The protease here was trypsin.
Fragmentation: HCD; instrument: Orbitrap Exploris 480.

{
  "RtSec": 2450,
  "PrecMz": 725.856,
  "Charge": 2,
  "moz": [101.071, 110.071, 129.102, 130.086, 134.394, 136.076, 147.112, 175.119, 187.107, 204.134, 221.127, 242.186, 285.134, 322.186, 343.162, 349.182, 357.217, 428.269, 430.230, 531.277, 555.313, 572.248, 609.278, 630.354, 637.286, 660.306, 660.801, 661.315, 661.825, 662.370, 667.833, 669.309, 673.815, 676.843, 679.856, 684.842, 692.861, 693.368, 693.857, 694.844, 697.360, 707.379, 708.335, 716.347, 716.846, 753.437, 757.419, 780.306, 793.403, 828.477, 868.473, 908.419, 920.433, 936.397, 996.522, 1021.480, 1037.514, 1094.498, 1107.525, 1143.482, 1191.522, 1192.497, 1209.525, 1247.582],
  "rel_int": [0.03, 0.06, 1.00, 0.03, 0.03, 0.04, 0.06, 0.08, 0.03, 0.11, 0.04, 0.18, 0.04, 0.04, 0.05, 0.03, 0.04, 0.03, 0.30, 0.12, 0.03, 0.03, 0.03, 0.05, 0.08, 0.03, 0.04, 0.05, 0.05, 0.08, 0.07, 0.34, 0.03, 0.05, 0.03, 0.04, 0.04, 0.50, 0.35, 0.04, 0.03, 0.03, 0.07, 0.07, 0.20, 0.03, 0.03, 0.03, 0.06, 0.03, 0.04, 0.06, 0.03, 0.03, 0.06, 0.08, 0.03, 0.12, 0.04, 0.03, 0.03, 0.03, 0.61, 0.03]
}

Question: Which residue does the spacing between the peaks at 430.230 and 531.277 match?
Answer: Gap of 101.047 observed, consistent with residue mass 101.048 for threonine (T).

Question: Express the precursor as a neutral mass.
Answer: 1449.697 Da; that is (m/z − 1.00728) times 2.

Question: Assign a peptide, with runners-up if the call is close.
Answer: IKN(+0.98)GEDYVTPEGK
Conf.: 99%

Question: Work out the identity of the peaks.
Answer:
129.102 → y1-H2O
130.086 → y1-NH3
136.076 → immonium Y
147.112 → y1
187.107 → y2-NH3
204.134 → y2
242.186 → b2
357.217 → b3
430.230 → y4
531.277 → y5
660.306 → y12-H2O 2+
660.801 → y12-NH3 2+
669.309 → y12 2+
716.846 → parent-H2O 2+
793.403 → y7
920.433 → b8
1021.480 → b9
1094.498 → y10
1191.522 → y11-H2O
1192.497 → y11-NH3
1209.525 → y11
1247.582 → b11

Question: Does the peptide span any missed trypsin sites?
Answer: Yes: after K2 (1 in all).